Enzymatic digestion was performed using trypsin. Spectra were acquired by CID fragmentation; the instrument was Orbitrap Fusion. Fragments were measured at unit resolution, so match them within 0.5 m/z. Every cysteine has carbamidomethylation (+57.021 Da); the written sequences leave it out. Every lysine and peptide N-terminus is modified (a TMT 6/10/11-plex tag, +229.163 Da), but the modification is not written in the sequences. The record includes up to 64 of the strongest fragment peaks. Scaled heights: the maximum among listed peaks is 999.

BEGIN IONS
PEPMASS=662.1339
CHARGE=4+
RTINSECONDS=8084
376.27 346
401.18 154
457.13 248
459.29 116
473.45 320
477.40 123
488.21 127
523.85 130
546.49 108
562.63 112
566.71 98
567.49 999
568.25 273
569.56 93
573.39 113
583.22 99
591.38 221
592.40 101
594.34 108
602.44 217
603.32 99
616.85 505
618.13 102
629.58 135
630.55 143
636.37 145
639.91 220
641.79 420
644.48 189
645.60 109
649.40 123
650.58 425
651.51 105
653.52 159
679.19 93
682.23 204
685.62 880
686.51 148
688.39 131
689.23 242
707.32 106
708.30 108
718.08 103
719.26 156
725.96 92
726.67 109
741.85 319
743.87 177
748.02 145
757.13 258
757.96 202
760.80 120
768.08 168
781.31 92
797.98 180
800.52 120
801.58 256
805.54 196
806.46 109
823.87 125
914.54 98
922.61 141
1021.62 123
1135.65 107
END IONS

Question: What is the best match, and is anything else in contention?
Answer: DITELFSQLHVSSKPEK
How sure: near certain

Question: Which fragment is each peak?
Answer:
567.49 y6^2+
685.62 y8^2+
616.85 y7^2+
376.27 y1
741.85 y9^2+
757.13 b11^2+
801.58 b5
602.44 y3
688.39 b4
800.52 b12^2+
1135.65 b16^2+
603.32 y3 13C

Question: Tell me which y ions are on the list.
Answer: y1, y3, y6, y7, y8 and y9.

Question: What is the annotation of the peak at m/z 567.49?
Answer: Assignment for m/z 567.49: y6^2+, i.e. the last 6 residues (SSKPEK), charge 2+.

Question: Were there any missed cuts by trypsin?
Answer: None were missed.